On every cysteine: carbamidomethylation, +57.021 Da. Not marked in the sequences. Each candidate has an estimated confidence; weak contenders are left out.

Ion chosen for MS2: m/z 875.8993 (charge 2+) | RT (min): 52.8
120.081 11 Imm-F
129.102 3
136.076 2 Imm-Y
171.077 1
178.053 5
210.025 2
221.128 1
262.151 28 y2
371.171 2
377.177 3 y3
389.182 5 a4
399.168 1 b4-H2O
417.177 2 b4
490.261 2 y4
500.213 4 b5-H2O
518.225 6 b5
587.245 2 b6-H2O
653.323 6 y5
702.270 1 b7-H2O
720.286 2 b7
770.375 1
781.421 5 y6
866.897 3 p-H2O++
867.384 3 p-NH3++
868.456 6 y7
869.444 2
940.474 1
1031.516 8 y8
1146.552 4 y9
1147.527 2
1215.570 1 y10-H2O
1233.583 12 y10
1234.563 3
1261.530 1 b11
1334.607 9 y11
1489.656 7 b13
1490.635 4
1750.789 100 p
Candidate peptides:
1. (pyro)-QGTFTSDYSKYLDSR [secure]
Elemental formula: C77H111N19O28
Precursor error: -0.3 ppm
Intensity explained: 90%
Bond coverage: 10 of 14
Observed mass: 1749.784 Da
Order not fixed by the main ion series: Q1-F4, S14-R15

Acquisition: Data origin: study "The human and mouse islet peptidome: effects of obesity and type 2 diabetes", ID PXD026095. The study's record names Homo sapiens and Mus musculus. Digestion protocol: none (no protease). Recorded on Q Exactive.